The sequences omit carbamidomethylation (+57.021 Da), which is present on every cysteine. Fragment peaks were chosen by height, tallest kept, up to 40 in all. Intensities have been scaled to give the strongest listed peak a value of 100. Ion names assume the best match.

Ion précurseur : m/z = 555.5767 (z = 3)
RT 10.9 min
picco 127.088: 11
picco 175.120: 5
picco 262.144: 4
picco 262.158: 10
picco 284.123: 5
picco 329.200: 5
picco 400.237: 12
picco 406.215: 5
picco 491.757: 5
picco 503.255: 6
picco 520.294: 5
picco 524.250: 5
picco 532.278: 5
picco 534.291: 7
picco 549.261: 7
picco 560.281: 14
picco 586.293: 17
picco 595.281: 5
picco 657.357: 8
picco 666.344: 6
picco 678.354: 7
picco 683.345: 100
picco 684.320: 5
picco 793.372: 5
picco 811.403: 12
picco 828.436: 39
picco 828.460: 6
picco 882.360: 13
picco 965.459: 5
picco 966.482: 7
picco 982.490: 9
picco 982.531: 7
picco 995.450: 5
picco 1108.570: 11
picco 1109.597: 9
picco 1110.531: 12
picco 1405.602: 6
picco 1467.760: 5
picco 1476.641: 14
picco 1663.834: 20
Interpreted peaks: 175.120 y1 | 262.158 y2 | 524.250 y4 | 882.360 y8 | 995.450 y9 | 1405.602 y13 | 1476.641 y14
Shortlist:
1) STAGDTHLGGEDFDSR [0.90]
Modified residues: none
Cleavages seen: 7 of 15
Neutral mass: 1663.708 Da
Order not shown by the fragments: S1-T2, G4-H7, G9-D12, F13-D14

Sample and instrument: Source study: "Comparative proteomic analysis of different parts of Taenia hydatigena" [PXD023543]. Taxon: Taenia hydatigena. Peptides were produced with trypsin as the protease. Instrument for these spectra: TripleTOF 5600.